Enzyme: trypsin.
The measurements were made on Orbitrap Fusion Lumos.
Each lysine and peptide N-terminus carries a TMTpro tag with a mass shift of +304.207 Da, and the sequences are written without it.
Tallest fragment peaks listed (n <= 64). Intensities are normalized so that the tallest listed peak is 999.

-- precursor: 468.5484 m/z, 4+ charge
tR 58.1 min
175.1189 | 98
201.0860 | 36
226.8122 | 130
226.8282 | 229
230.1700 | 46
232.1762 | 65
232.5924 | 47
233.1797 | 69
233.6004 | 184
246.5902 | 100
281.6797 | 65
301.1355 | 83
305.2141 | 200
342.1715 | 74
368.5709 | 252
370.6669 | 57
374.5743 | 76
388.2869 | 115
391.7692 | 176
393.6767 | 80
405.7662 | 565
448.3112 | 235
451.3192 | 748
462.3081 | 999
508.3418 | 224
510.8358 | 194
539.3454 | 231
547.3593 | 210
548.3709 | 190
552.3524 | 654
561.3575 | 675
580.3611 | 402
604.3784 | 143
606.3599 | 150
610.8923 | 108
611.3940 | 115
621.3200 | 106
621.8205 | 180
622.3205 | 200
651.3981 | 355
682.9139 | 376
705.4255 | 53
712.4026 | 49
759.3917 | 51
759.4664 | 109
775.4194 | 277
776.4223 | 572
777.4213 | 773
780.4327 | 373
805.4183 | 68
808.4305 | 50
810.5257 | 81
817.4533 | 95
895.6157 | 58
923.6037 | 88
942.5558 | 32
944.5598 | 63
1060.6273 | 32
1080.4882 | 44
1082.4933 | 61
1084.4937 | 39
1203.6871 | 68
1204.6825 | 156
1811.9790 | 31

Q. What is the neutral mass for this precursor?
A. Taking the proton mass 1.00728 off the m/z and then multiplying by 4 gives 1870.164 Da.

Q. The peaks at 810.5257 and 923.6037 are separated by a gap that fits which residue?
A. The spacing of 113.0780 matches leucine or isoleucine (L/I), whose residue mass is 113.0841.

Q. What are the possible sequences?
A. RVLHLPTVAEK, probability 99%

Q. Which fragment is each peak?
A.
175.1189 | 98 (unknown)
201.0860 | 36 (internal-AE)
226.8122 | 130 (unknown)
226.8282 | 229 (unknown)
230.1700 | 46 (unknown)
232.1762 | 65 (unknown)
232.5924 | 47 (unknown)
233.1797 | 69 (unknown)
233.6004 | 184 (unknown)
246.5902 | 100 (unknown)
281.6797 | 65 (y2-H2O++)
301.1355 | 83 (unknown)
305.2141 | 200 (intact tag)
342.1715 | 74 (unknown)
368.5709 | 252 (unknown)
370.6669 | 57 (unknown)
374.5743 | 76 (b7+++)
388.2869 | 115 (unknown)
391.7692 | 176 (unknown)
393.6767 | 80 (unknown)
405.7662 | 565 (b4++)
448.3112 | 235 (unknown)
451.3192 | 748 (y1)
462.3081 | 999 (b5++)
508.3418 | 224 (unknown)
510.8358 | 194 (b6++)
539.3454 | 231 (unknown)
547.3593 | 210 (unknown)
548.3709 | 190 (unknown)
552.3524 | 654 (b7-H2O++)
561.3575 | 675 (b7++)
580.3611 | 402 (y2)
604.3784 | 143 (unknown)
606.3599 | 150 (unknown)
610.8923 | 108 (b8++)
611.3940 | 115 (b8++ isotope)
621.3200 | 106 (unknown)
621.8205 | 180 (unknown)
622.3205 | 200 (unknown)
651.3981 | 355 (y3)
682.9139 | 376 (unknown)
705.4255 | 53 (unknown)
712.4026 | 49 (unknown)
759.3917 | 51 (unknown)
759.4664 | 109 (unknown)
775.4194 | 277 (unknown)
776.4223 | 572 (unknown)
777.4213 | 773 (unknown)
780.4327 | 373 (unknown)
805.4183 | 68 (unknown)
808.4305 | 50 (unknown)
810.5257 | 81 (b4)
817.4533 | 95 (unknown)
895.6157 | 58 (a5)
923.6037 | 88 (b5)
942.5558 | 32 (unknown)
944.5598 | 63 (unknown)
1060.6273 | 32 (unknown)
1080.4882 | 44 (unknown)
1082.4933 | 61 (unknown)
1084.4937 | 39 (unknown)
1203.6871 | 68 (unknown)
1204.6825 | 156 (unknown)
1811.9790 | 31 (unknown)

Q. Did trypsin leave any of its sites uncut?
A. 1 (after R1).

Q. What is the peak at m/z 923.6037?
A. Assignment for m/z 923.6037: b5, i.e. the first 5 residues (RVLHL), charge 1+.

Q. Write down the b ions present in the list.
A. b4, b5, b6, b7 and b8.